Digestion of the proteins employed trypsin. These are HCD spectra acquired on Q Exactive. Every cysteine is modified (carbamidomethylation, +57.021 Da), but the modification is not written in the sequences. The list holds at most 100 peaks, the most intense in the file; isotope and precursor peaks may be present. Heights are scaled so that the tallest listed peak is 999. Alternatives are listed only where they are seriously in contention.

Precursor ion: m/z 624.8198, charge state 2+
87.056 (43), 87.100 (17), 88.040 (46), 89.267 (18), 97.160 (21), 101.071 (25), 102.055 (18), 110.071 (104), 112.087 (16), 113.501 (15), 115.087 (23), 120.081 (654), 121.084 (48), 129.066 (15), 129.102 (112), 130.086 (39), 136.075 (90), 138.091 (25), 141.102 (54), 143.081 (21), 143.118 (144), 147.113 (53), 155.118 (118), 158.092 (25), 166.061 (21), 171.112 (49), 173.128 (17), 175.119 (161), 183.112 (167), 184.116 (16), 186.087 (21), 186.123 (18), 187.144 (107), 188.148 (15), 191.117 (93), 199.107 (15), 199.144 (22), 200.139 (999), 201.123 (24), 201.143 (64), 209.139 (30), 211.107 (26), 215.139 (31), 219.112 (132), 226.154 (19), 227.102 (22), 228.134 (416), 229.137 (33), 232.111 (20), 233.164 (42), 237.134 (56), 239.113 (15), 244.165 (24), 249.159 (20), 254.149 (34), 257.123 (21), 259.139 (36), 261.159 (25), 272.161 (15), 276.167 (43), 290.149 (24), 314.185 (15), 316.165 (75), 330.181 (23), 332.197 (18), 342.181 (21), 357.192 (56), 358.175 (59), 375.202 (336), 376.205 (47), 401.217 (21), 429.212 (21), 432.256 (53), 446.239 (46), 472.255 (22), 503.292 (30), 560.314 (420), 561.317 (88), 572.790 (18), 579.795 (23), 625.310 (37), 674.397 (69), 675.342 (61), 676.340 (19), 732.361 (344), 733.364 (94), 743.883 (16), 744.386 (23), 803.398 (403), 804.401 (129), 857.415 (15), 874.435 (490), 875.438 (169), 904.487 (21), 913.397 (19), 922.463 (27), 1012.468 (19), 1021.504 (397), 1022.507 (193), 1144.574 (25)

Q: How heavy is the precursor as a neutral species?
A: The value is 1247.625 Da, the product of (m/z − 1.00728) and 2.

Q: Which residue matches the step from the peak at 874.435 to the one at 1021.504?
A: A difference of 147.069 is observed; it matches phenylalanine (F), residue mass 147.068.

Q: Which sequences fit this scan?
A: NLFAAGDGAGVTR, probability 0.99

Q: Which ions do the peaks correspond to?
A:
- 175.119: y1
- 276.167: y2
- 432.256: y4
- 503.292: y5
- 560.314: y6
- 675.342: y7
- 732.361: y8
- 803.398: y9
- 874.435: y10
- 1021.504: y11
- 228.134: b2
- 375.202: b3
- 446.239: b4
- 158.092: y1-NH3
- 259.139: y2-NH3
- 857.415: y10-NH3
- 211.107: b2-NH3
- 357.192: b3-H2O
- 358.175: b3-NH3
- 429.212: b4-NH3
- 87.056: a1
- 200.139: a2
- 101.071: internal-AG-CO
- 115.087: internal-AA-CO
- 129.066: internal-AG
- 143.081: internal-AA
- 173.128: internal-VT-CO
- 183.112: internal-VT-H2O
- 186.087: internal-GAG
- 191.117: internal-FA-CO
- 201.123: internal-VT
- 219.112: internal-FA
- 233.164: internal-LF-CO
- 261.159: internal-LF
- 290.149: internal-FAA
- 332.197: internal-LFA
- 88.040: immonium D
- 112.087: immonium R-NH3
- 120.081: immonium F
- 121.084: immonium F M+1
- 184.116: internal-VT-H2O M+1
- 201.143: a2 M+1
- 229.137: b2 M+1
- 376.205: b3 M+1
- 561.317: y6 M+1
- 676.340: y7 M+1
- 733.364: y8 M+1
- 804.401: y9 M+1
- 875.438: y10 M+1
- 1022.507: y11 M+1

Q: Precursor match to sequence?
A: The error is -0.6 ppm, given a calculated m/z of 624.8202.

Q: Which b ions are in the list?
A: b2, b3 and b4.

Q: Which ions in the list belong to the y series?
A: y1, y2, y4, y5, y6, y7, y8, y9, y10 and y11.